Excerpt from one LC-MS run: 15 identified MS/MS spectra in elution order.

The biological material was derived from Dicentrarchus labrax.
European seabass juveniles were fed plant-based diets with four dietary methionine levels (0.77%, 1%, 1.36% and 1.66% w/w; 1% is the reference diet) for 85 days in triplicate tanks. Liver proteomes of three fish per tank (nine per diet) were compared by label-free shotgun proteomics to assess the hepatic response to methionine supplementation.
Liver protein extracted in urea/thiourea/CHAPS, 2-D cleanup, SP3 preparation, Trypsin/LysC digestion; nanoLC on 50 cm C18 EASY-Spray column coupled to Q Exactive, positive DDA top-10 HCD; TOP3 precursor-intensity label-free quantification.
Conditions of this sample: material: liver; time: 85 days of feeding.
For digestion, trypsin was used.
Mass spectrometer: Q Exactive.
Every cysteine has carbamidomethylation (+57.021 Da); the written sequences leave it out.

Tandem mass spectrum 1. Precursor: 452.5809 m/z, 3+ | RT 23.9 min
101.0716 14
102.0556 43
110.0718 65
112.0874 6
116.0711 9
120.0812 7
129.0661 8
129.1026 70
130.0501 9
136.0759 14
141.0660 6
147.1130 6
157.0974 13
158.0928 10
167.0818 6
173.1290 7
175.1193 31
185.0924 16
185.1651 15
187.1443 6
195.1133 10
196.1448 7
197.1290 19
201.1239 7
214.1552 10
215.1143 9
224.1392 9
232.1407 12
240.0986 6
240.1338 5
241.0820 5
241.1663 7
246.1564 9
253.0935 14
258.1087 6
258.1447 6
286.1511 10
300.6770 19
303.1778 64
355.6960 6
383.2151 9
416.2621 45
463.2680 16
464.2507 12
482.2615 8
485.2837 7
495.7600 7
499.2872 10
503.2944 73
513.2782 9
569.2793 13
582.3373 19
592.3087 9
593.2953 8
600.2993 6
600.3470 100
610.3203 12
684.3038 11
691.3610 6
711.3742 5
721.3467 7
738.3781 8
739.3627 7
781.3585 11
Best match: QLKEQEPSIAGR (near certain, 99%)
Chemical formula: C57H98N18O20 | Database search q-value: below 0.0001 | Measured neutral mass: 1354.721 Da | Stretches of unproven order: Q1-E4, Q5-E6
Ion assignments:
y1 175.1193
y2 232.1407
y3 303.1778
y4 416.2621
y5 503.2944
y6 600.3470
y6^2+ 300.6770
b4 499.2872
y1-NH3 158.0928
y2-NH3 215.1143
y3-NH3 286.1511
y5-H2O 485.2837
y6-H2O 582.3373
y7-H2O 711.3742
b2-H2O 224.1392
b4-NH3 482.2615
b5-NH3 610.3203
b6-H2O 738.3781
b6-NH3 739.3627
a1 101.0716
a2 214.1552
internal AG 129.0661
internal PS-CO 157.0974
internal PS-H2O 167.0818
internal SI-CO 173.1290
internal PS 185.0924
internal SI 201.1239
internal EQ-H2O 240.0986
internal KE-H2O 240.1338
internal EQ 258.1087
internal KE 258.1447
imm E 102.0556
imm R-NH3 112.0874
Probably co-isolated: HDLSGRPLNIKEDPDGEHAR (5+, m/z 452.03): y2 246.1564, b2 253.0935, y3 383.2151, y5 569.2793, y6 684.3038, y7 781.3585

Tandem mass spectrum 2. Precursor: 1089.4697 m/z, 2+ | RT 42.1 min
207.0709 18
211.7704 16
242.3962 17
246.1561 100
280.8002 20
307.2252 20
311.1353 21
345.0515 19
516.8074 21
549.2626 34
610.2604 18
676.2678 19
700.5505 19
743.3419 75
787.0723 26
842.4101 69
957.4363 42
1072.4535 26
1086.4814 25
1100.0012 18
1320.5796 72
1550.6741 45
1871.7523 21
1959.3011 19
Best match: EQAGGNATESFEDVGHSTDAR (very likely, 90%)
Chemical formula: C87H132N28O38 | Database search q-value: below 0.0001 | Measured neutral mass: 2176.925 Da | Stretches of unproven order: E1-A7, T8-E9, S10-F11, G15-H16, S17-D19, A20-R21
Ion assignments:
y2 246.1561
y5 549.2626
y7 743.3419
y8 842.4101
y9 957.4363
y10 1086.4814
y12 1320.5796
y14 1550.6741
b3-H2O 311.1353
b7-H2O 610.2604

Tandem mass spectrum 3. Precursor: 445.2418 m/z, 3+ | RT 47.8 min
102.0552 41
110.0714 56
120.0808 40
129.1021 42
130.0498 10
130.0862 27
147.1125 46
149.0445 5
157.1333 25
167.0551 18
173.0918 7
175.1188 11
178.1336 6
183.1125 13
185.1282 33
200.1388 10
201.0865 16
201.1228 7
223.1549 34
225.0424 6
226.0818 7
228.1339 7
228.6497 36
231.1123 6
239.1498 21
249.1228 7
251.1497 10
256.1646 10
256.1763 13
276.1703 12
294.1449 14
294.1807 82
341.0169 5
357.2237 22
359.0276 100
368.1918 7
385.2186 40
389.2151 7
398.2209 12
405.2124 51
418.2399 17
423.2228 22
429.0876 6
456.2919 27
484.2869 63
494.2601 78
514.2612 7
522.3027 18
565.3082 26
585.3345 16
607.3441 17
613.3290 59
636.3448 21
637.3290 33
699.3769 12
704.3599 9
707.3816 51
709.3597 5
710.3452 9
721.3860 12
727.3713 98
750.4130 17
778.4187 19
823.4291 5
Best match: VREVENLAEFK (near certain, 99%)
Chemical formula: C59H96N16O19 | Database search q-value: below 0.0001 | Measured neutral mass: 1332.704 Da | Stretches of unproven order: V1-R2
Ion assignments:
y1 147.1125
y2 294.1807
y3 423.2228
y4 494.2601
y5 607.3441
y6 721.3860
b2 256.1763
b3 385.2186
b4 484.2869
b5 613.3290
b6 727.3713
y1-H2O 129.1021
y1-NH3 130.0862
y2-H2O 276.1703
y3-H2O 405.2124
y6-NH3 704.3599
b2-NH3 239.1498
b2-NH3^2+ 120.0808
b3-NH3 368.1918
b6-H2O 709.3597
b6-NH3 710.3452
b7-NH3 823.4291
a3 357.2237
a4 456.2919
a5 585.3345
a6 699.3769
internal LA-CO 157.1333
internal AE-CO 173.0918
internal LA 185.1282
internal NL-CO 200.1388
internal AE 201.0865
internal NL 228.1339
internal REVE 514.2612
imm E 102.0552

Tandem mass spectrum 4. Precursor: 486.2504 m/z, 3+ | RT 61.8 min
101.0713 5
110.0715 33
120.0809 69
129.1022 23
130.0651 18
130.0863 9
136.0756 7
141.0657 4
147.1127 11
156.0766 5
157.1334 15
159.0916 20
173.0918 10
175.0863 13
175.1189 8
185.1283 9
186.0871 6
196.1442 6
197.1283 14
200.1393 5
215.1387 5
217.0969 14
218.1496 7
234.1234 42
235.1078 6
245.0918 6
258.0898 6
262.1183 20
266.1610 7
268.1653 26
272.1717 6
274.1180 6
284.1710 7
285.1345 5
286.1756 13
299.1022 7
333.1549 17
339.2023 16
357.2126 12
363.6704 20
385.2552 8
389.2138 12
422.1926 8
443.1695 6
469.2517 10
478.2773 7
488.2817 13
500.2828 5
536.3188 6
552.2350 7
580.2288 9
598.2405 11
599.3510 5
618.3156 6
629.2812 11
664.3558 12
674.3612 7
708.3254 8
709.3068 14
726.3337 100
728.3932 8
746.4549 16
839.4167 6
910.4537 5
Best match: NFALTAIPCANHK (near certain, 99%)
Chemical formula: C64H101N19O18S | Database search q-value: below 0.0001 | Measured neutral mass: 1455.729 Da | Stretches of unproven order: N1-F2, L4-T5, A10-N11
Ion assignments:
y1 147.1127
y2 284.1710
y4 469.2517
y5 629.2812
y6 726.3337
y6^2+ 363.6704
y7 839.4167
y8 910.4537
b2 262.1183
b3 333.1549
y1-H2O 129.1022
y1-NH3 130.0863
y2-H2O 266.1610
y6-NH3 709.3068
b2-NH3 245.0918
a2 234.1234
internal AL-CO 157.1334
internal TA 173.0918
internal AL 185.1283
internal AN 186.0871
internal LT-H2O 197.1283
internal LT 215.1387
internal PC 258.0898
internal ALT-H2O 268.1653
internal ALT 286.1756
internal ALTA 357.2126
internal PCAN 443.1695
internal PCANH 580.2288
imm H 110.0715
imm F 120.0809

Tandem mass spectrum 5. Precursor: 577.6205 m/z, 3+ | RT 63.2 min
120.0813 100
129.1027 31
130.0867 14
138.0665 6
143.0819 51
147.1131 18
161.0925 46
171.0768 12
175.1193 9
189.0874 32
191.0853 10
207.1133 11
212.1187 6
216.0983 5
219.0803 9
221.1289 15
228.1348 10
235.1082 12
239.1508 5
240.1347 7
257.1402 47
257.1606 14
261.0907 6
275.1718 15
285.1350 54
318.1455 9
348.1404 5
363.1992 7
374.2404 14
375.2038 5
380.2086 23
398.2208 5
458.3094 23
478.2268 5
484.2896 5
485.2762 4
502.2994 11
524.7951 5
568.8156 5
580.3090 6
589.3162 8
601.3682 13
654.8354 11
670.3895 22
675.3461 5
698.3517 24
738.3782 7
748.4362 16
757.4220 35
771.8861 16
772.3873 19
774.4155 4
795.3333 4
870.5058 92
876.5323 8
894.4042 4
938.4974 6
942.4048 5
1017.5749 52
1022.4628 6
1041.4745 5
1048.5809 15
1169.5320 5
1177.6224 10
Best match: STFSMEGDKFVQVQK (near certain, 99%)
Chemical formula: C76H119N19O25S | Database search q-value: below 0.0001 | Measured neutral mass: 1729.840 Da | Stretches of unproven order: S1-T2, G7-D8
Ion assignments:
y1 147.1131
y2 275.1718
y3 374.2404
y4 502.2994
y5 601.3682
y6 748.4362
y7 876.5323
y9 1048.5809
y9^2+ 524.7951
y10 1177.6224
y10^2+ 589.3162
y11^2+ 654.8354
y12^2+ 698.3517
y13^2+ 771.8861
b2 189.0874
y1-H2O 129.1027
y1-NH3 130.0867
y2-H2O 257.1606
y4-H2O 484.2896
y4-NH3 485.2762
y10-H2O^2+ 580.3090
b2-H2O 171.0768
b3-H2O 318.1455
a2 161.0925
internal FVQ 375.2038
imm F 120.0813
y13^2+ 13C 772.3873

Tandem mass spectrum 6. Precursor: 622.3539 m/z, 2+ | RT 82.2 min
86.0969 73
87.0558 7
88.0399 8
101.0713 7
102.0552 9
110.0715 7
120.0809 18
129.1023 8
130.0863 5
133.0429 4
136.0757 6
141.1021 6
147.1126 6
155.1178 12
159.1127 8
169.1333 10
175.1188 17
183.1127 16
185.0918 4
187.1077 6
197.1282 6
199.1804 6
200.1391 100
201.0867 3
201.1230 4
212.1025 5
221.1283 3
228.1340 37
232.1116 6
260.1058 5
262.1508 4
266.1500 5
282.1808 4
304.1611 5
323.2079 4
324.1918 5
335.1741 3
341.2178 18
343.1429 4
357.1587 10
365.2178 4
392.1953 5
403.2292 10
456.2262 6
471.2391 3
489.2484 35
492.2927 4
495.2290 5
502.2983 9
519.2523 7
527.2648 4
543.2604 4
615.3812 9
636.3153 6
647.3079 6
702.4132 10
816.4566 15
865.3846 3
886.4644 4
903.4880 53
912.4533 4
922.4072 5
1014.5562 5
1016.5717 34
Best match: NLLSNSLVVER (near certain, 99%)
Chemical formula: C53H94N16O18 | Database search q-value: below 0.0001 | Measured neutral mass: 1242.693 Da | Stretches of unproven order: N1-L2
Ion assignments:
y1 175.1188
y2 304.1611
y3 403.2292
y4 502.2983
y5 615.3812
y6 702.4132
y7 816.4566
y8 903.4880
y9 1016.5717
b2 228.1340
b3 341.2178
y8-NH3 886.4644
b3-H2O 323.2079
b3-NH3 324.1918
a1 87.0558
a2 200.1391
internal LS-H2O 183.1127
internal LS 201.1230
imm L/I 86.0969
imm E 102.0552
Probably co-isolated: VSPVCVAETGDNFPGGMK (3+, m/z 622.29): y1 147.1126, b2 187.1077, y3 335.1741, y4 392.1953, y5 489.2484, b5 543.2604, y6 636.3153, y8 865.3846, y9 922.4072

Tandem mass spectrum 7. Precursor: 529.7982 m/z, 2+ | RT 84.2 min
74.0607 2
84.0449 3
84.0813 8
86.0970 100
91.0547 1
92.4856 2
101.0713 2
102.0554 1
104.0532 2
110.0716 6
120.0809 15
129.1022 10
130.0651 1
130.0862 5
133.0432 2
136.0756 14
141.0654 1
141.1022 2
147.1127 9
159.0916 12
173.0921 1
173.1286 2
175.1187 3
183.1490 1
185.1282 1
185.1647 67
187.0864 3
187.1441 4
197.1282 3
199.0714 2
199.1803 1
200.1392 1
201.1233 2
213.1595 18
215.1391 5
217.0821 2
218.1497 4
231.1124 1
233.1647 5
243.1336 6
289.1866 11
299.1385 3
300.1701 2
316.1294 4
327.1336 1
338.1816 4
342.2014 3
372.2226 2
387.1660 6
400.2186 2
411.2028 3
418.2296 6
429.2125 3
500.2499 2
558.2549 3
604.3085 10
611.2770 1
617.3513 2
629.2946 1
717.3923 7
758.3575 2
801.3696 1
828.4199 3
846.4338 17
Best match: VIELWEAAK (near certain, 99%)
Chemical formula: C50H79N11O14 | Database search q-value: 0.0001 | Measured neutral mass: 1057.582 Da | Stretches of unproven order: V1-I2
Ion assignments:
y1 147.1127
y2 218.1497
y3 289.1866
y4 418.2296
y5 604.3085
y6 717.3923
y7 846.4338
b2 213.1595
b3 342.2014
y1-H2O 129.1022
y1-NH3 130.0862
y2-H2O 200.1392
y2-NH3 201.1233
y4-H2O 400.2186
y7-H2O 828.4199
a2 185.1647
internal IE-CO 215.1391
internal IE 243.1336
internal LW 300.1701
internal WE 316.1294
internal WEA 387.1660
internal ELW-H2O 411.2028
internal ELW 429.2125
internal LWEA 500.2499
internal ELWE 558.2549
imm E-H2O 84.0449
imm K-NH3 84.0813
imm L/I 86.0970
imm E 102.0554
imm W 159.0916

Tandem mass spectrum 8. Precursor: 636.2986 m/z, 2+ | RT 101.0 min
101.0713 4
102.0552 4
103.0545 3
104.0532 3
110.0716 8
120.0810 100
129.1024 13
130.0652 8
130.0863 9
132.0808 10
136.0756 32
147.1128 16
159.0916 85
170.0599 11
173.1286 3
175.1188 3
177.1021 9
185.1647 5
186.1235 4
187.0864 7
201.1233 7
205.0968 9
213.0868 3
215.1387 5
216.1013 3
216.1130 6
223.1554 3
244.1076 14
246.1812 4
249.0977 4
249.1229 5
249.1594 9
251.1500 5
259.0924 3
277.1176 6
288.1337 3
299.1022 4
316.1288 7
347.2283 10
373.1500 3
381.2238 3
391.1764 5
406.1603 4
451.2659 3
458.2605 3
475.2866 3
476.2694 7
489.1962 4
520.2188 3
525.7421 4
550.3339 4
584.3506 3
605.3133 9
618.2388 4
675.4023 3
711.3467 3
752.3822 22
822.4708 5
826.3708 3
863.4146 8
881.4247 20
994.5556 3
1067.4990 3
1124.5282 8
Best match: FGWEFEETVK (near certain, 99%)
Chemical formula: C61H82N12O18 | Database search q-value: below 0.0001 | Measured neutral mass: 1270.583 Da | Stretches of unproven order: none
Ion assignments:
y1 147.1128
y2 246.1812
y3 347.2283
y4 476.2694
y5 605.3133
y6 752.3822
y7 881.4247
y8 1067.4990
y9 1124.5282
b2 205.0968
b3 391.1764
b4 520.2188
y1-H2O 129.1024
y1-NH3 130.0863
y4-H2O 458.2605
y7-H2O 863.4146
y8-NH3^2+ 525.7421
b2-H2O 187.0864
a2 177.1021
internal TV-CO 173.1286
internal TV 201.1233
internal GW-CO 216.1130
internal GW 244.1076
internal EF-CO 249.1229
internal EE 259.0924
internal EF 277.1176
internal WE-CO 288.1337
internal WE 316.1288
internal GWE 373.1500
internal EFE 406.1603
imm E 102.0552
imm F 120.0810
imm W 159.0916

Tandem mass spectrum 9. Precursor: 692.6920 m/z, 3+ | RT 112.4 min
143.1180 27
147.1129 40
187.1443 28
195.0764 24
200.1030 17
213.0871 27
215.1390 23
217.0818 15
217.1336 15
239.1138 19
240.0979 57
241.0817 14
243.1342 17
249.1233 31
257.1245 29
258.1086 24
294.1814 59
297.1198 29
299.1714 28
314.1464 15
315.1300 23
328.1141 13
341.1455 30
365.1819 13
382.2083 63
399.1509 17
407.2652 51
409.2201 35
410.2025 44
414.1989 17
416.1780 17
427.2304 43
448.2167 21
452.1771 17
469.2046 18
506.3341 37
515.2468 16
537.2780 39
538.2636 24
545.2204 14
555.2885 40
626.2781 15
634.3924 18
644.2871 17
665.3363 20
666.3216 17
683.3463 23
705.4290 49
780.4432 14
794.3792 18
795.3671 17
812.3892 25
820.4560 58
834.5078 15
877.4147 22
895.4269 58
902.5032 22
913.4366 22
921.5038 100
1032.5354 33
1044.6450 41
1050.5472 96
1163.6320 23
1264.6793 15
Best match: QQGIQQETIETDAQVLFK (near certain, 99%)
Chemical formula: C90H146N24O32 | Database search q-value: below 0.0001 | Measured neutral mass: 2075.054 Da | Stretches of unproven order: none
Ion assignments:
y1 147.1129
y2 294.1814
y3 407.2652
y4 506.3341
y5 634.3924
y6 705.4290
y7 820.4560
y8 921.5038
y9 1050.5472
y10 1163.6320
y11 1264.6793
b2 257.1245
b3 314.1464
b4 427.2304
b5 555.2885
b6 683.3463
b7 812.3892
b8 913.4366
y9-H2O 1032.5354
b2-H2O 239.1138
b2-NH3 240.0979
b3-NH3 297.1198
b4-H2O 409.2201
b4-NH3 410.2025
b5-H2O 537.2780
b5-NH3 538.2636
b6-H2O 665.3363
b6-NH3 666.3216
b7-H2O 794.3792
b7-NH3 795.3671
b8-H2O 895.4269
internal TI-CO 187.1443
internal AQ 200.1030
internal TI 215.1390
internal TD 217.0818
internal IE 243.1342
internal QE 258.1086
internal QGI 299.1714
internal DAQ 315.1300
internal DAQV 414.1989
internal TDAQ 416.1780

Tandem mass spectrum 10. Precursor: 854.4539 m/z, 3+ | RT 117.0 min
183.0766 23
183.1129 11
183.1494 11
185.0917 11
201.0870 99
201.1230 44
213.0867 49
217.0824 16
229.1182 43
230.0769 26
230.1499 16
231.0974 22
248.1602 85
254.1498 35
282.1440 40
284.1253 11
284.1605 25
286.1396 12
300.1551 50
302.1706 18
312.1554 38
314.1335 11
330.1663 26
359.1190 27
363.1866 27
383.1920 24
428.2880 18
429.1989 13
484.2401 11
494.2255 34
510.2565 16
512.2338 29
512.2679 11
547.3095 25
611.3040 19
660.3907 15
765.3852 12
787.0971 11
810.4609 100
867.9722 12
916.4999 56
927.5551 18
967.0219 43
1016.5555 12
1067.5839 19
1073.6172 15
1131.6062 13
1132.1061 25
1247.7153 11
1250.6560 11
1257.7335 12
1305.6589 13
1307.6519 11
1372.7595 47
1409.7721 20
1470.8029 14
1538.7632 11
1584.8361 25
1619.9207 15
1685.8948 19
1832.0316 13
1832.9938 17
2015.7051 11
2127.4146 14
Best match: EAVETVTPDPLYYRPVAIALDTK (near certain, 99%)
Chemical formula: C117H185N27O37 | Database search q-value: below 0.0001 | Measured neutral mass: 2560.340 Da | Stretches of unproven order: E1-A2, P10-L11, Y12-R14, P15-A17, A19-L20, T22-K23
Ion assignments:
y2 248.1602
y3 363.1866
y5 547.3095
y6 660.3907
y9 927.5551
y12 1409.7721
y14 1619.9207
y14^2+ 810.4609
y15^2+ 867.9722
y16^2+ 916.4999
y17^2+ 967.0219
y18^2+ 1016.5555
y20^2+ 1131.6062
b2 201.0870
b3 300.1551
b4 429.1989
y2-H2O 230.1499
b2-H2O 183.0766
b3-H2O 282.1440
b5-H2O 512.2338
b6-H2O 611.3040
internal TV-H2O 183.1129
internal PD-CO 185.0917
internal TV 201.1230
internal PD 213.0867
internal DT 217.0824
internal VE 229.1182
internal ET 231.0974
internal TVT-H2O 284.1605
internal TVT 302.1706
internal VET-H2O 312.1554
internal TPD 314.1335
internal VET 330.1663
y20^2+ 13C 1132.1061

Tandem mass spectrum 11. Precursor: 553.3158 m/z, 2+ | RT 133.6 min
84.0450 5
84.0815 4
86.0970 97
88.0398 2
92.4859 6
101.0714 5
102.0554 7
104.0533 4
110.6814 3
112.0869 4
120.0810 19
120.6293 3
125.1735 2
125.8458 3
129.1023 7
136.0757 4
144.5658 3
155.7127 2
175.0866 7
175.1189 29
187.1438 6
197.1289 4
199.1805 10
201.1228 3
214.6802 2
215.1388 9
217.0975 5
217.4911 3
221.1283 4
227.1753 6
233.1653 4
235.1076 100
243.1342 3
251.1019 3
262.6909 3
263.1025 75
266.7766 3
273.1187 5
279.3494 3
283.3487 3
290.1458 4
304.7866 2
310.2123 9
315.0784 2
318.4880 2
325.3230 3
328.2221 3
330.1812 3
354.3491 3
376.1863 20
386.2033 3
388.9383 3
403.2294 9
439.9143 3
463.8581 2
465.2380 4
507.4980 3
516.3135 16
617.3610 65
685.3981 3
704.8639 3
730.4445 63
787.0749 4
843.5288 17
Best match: DFIITLIDR (near certain, 99%)
Chemical formula: C51H84N12O15 | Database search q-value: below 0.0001 | Measured neutral mass: 1104.617 Da | Stretches of unproven order: D1-F2
Ion assignments:
y1 175.1189
y2 290.1458
y3 403.2294
y4 516.3135
y5 617.3610
y6 730.4445
y7 843.5288
b2 263.1025
b3 376.1863
y2-NH3 273.1187
y3-NH3 386.2033
b6-H2O 685.3981
a1 88.0398
a2 235.1076
internal IT-CO 187.1438
internal IT-H2O 197.1289
internal II-CO 199.1805
internal IT 215.1388
internal II 227.1753
internal IIT-H2O 310.2123
internal IIT 328.2221
imm L/I 86.0970
imm R-NH3 112.0869
imm F 120.0810

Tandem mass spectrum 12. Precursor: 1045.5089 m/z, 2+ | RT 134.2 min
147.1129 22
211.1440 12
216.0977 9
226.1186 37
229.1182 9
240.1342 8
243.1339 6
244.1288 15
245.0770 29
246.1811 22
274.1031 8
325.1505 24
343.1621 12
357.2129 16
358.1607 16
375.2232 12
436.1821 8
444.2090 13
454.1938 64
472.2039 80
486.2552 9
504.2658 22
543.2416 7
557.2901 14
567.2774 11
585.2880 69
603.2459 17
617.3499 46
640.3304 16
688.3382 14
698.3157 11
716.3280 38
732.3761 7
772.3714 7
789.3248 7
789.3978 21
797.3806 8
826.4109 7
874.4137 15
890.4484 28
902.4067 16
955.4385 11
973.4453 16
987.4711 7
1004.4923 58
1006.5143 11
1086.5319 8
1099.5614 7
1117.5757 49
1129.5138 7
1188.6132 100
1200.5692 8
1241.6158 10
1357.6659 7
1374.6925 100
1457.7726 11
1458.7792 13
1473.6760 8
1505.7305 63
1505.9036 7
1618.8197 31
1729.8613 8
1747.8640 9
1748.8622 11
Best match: [Acetyl]-GDKELMWALNTGDLEEVK (near certain, 99%)
Chemical formula: C91H144N22O32S | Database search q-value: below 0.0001 | Measured neutral mass: 2089.003 Da | Stretches of unproven order: G1-K3
Ion assignments:
y1 147.1129
y2 246.1811
y3 375.2232
y4 504.2658
y5 617.3499
y6 732.3761
y7 789.3978
y8 890.4484
y9 1004.4923
y10 1117.5757
y11 1188.6132
y12 1374.6925
y13 1505.7305
y14 1618.8197
y15 1747.8640
b3 343.1621
b4 472.2039
b5 585.2880
b6 716.3280
b7 902.4067
b8 973.4453
b9 1086.5319
b10 1200.5692
b13 1473.6760
y3-H2O 357.2129
y4-H2O 486.2552
y7-NH3 772.3714
y9-NH3 987.4711
y10-H2O 1099.5614
y12-NH3 1357.6659
y15-H2O 1729.8613
b3-H2O 325.1505
b4-H2O 454.1938
b5-H2O 567.2774
b6-H2O 698.3157
b8-H2O 955.4385
a4 444.2090
a5 557.2901
a6 688.3382
a7 874.4137
internal NT 216.0977
internal DL 229.1182
internal EL 243.1339
internal DK 244.1288
internal TGD 274.1031
internal DLE 358.1607
y15 13C 1748.8622

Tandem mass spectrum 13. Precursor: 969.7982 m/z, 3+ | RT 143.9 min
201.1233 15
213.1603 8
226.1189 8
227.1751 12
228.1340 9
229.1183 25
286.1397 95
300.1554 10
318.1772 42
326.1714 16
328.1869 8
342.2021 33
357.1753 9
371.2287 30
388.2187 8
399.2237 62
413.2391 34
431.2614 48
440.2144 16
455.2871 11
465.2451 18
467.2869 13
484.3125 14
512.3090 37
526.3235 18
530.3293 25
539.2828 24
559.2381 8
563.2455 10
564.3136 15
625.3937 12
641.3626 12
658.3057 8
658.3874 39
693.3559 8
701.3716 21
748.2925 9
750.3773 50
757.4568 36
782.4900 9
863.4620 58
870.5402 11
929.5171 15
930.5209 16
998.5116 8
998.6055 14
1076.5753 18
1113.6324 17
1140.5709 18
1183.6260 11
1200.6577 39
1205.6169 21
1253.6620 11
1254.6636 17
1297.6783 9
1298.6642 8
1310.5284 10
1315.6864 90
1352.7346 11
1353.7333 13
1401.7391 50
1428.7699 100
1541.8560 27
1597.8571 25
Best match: GSNTCEVSFDNVPVPVENVIGEVGGGFK (very likely, 90%)
Chemical formula: C126H195N33O44S | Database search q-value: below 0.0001 | Measured neutral mass: 2906.373 Da | Stretches of unproven order: G1-V7, S8-V12, P13-V14, P15-V16, N18-V19, G24-K28
Ion assignments:
y5 465.2451
y6 564.3136
y7 693.3559
y8 750.3773
y9 863.4620
y11 1076.5753
y12 1205.6169
y14 1401.7391
y14^2+ 701.3716
y16 1597.8571
b7 748.2925
b12 1310.5284
internal IGE 300.1554
internal PVE 326.1714
internal PVEN 440.2144
internal PVENV 539.2828
Probably co-isolated: AVDLLLDSDQIVQVLGNK (2+, m/z 970.54): b3 286.1397, y3 318.1772, b4 399.2237, y4 431.2614, b5 512.3090, y5 530.3293, b6 625.3937, y6 658.3874, y7 757.4568, y8 870.5402, y9 998.6055, y10 1113.6324, b11 1183.6260, y11 1200.6577, y12 1315.6864, y13 1428.7699, y14 1541.8560

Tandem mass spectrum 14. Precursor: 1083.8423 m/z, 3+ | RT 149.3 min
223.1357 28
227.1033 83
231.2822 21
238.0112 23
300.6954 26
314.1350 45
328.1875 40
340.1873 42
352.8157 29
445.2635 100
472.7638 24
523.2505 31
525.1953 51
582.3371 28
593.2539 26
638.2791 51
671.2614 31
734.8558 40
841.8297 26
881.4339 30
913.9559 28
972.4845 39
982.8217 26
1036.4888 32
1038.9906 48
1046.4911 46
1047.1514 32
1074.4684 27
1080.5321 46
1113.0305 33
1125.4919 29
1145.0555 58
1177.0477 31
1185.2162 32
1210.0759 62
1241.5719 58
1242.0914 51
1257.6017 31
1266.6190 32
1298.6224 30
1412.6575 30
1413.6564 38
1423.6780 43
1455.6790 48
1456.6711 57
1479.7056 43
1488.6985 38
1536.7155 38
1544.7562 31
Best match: LPESNNLEEFWENLLNGVDM[Oxidation]VTEDNRR (very likely, 90%)
Chemical formula: C138H213N39O50S | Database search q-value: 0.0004 | Measured neutral mass: 3248.505 Da | Stretches of unproven order: L1-E3, S4-L7, E9-F10, W11-E12, N13-D19, M20-D24, N25-R27
Ion assignments:
y3 445.2635
y3^2+ 223.1357
y8 1036.4888
y15^2+ 881.4339
y17^2+ 1038.9906
y19^2+ 1177.0477
y20^2+ 1241.5719
y24^2+ 1455.6790
b3 340.1873
y8-CH4SO 972.4845
y19-CH4SO^2+ 1145.0555
y24-CH4SO^2+ 1423.6780
b5-H2O 523.2505
b6-NH3 638.2791
internal PES 314.1350

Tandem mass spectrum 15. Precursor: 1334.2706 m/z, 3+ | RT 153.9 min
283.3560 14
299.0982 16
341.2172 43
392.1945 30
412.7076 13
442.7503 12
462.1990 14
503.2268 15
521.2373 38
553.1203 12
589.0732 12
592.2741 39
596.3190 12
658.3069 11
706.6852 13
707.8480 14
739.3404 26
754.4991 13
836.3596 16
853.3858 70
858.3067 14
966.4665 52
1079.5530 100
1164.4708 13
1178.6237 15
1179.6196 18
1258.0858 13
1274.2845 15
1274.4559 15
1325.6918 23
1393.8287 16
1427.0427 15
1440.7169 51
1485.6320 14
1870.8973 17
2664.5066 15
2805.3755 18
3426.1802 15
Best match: NILPDDGEQSEGTEEMTGDINDSIDFVLLNFAEMNK (very likely, 90%)
Chemical formula: C169H262N42O66S2 | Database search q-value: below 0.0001 | Measured neutral mass: 3999.790 Da | Stretches of unproven order: N1-L3, P4-E14, E15-I24, M34-K36
Ion assignments:
y3 392.1945
y4 521.2373
y5 592.2741
y6 739.3404
y7 853.3858
y8 966.4665
y9 1079.5530
y10 1178.6237
y11 1325.6918
y12 1440.7169
b3 341.2172
b14 1485.6320
y4-H2O 503.2268
y7-NH3 836.3596
internal NFAE 462.1990
y10 13C 1179.6196